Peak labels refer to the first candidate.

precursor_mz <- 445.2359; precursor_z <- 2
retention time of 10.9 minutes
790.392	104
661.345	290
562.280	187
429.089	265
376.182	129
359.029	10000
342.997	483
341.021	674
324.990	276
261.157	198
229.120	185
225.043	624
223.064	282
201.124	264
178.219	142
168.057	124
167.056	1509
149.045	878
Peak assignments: {"y3 +GGK": 261.157, "y4 +D": 376.182, "y6 +SV": 562.280, "y7 +V": 661.345, "y8 +E": 790.392, "b2 +VE": 229.120, "a2": 201.124}
Leading candidate: VEVSVDGGK 0.90
Mods: none; Formula: C37H64N10O15; Share of listed intensity explained: 8%; Bonds covered: 5 of 8; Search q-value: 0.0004; Observed mass: 888.457 Da; Order not fixed by the main ion series: S4-V5, G7-K9

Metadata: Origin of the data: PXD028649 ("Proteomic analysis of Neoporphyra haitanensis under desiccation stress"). The sample was sourced from Pyropia haitanensis. Experimental condition: material: thalli; treatment: desiccation to 5% relative water content. For digestion, trypsin was used. The instrument was Orbitrap Fusion Lumos, and the fragmentation method was HCD.